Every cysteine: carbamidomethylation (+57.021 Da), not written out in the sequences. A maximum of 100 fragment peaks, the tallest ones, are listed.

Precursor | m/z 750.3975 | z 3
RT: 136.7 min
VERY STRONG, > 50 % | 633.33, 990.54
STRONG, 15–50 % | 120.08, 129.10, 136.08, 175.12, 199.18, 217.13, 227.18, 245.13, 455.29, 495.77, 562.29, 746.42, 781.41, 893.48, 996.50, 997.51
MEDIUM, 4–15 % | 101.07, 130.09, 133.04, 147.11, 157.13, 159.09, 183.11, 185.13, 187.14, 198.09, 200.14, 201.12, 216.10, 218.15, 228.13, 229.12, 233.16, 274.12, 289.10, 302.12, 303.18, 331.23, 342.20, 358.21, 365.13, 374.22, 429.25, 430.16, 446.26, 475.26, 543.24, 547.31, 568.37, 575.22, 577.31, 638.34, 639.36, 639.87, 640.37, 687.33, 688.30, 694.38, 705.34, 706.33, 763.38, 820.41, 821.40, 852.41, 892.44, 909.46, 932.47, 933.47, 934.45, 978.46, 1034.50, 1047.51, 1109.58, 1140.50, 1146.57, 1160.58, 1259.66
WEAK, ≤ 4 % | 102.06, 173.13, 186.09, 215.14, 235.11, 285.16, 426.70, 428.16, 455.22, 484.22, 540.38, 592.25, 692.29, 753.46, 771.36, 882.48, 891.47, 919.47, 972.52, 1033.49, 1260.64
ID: LILDIGQEDYVPFLASTAGAR
Conf.: 99%
Molecular formula: C102H161N25O32
Monoisotopic mass: 2248.1739 Da
Error: -1.5 ppm
Bonds covered: 16 of 20
From protein: Epithelial sodium channel subunit beta (Scnn1b, Q9WU38)
Residues: 295-315
Taxon: Mus musculus
Residues whose order the peaks leave open: L3-D4, G6-Q7, G19-A20
Fragment annotation:
101.07	immonium Q
102.06	immonium E
120.08	immonium F
136.08	immonium Y
157.13	internal-LA-CO
175.12	y1
185.13	internal-LA
186.09	internal-GQ
199.18	a2
201.12	internal-LD-CO
217.13	internal-PF-CO
227.18	b2
229.12	internal-LD
245.13	internal-PF
303.18	y3
342.20	internal-ILD
358.21	internal-PFL
374.22	y4
429.25	internal-PFLA
430.16	internal-GQED
455.29	b4
475.26	y5
495.77	y10++
540.38	a5
562.29	y6
568.37	b5
633.33	y7
746.42	y8
753.46	b7
882.48	b8
893.48	y9
972.52	y10-H2O
990.54	y10
997.51	b9
1160.58	b10
1259.66	b11

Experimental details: The sample analysed here came from Mus musculus. Label-free quantitative proteomics of integral membrane fractions from brain and other organs of adult wild-type mice, used to compare the abundance of calcium transport systems (PMCA, NCX, SERCA) across tissues. There is one run per tissue. Sample details: genotype: wild type; material: lung; extract: integral membrane fraction (carbonate-extracted); time: adult. Protease: trypsin.